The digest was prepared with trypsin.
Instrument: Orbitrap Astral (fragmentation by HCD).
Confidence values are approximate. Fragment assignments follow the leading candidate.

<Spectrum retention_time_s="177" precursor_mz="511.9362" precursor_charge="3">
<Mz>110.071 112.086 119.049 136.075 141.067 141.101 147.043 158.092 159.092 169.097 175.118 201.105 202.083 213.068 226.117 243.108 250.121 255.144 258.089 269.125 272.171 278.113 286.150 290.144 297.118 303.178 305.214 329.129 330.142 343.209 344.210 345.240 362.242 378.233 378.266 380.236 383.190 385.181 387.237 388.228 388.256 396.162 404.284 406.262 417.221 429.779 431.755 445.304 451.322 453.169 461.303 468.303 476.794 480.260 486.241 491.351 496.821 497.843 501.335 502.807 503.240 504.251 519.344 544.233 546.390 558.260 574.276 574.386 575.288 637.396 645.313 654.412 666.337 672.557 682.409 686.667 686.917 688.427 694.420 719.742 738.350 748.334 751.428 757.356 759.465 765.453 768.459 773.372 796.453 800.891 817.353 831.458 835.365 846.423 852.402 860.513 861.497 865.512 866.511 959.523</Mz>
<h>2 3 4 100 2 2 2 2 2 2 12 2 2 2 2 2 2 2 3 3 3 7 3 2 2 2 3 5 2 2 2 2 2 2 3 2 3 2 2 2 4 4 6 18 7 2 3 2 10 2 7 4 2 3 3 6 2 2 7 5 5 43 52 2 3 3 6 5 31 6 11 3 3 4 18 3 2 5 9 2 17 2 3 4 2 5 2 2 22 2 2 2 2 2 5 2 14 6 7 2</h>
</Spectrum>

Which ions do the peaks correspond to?
175.118,y1
303.178,y2
417.221,y3
504.251,y4
575.288,y5
738.350,y6
852.402,y7
406.262,b1
519.344,b2
682.409,b3
796.453,b4
959.523,b5
158.092,y1-NH3
286.150,y2-NH3
486.241,y4-H2O
558.260,y5-NH3
835.365,y7-NH3
501.335,b2-H2O
378.266,a1
491.351,a2
654.412,a3
768.459,a4
202.083,internal SN
243.108,internal NQ
250.121,internal YN-CO
278.113,internal YN
330.142,internal SNQ
112.086,imm. R-NH3
136.075,imm. Y
305.214,intact tag

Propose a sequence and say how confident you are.
(+304.21)-TLYNYASNQR
ID confidence: confident, 99%
Competing matches: none

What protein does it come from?
Ras GTPase-activating-like protein IQGAP1 (IQGAP1, P46940), residues 1008 to 1017; it is shared, with other genes numbering 1.

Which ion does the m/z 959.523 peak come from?
The identity of the m/z 959.523 peak is b5: the first 5 residues (TLYNY), charge 1+.

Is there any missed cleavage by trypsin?
None were missed.

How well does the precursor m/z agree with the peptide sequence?
The calculated value is m/z 511.9375, and the resulting error is -2.6 ppm.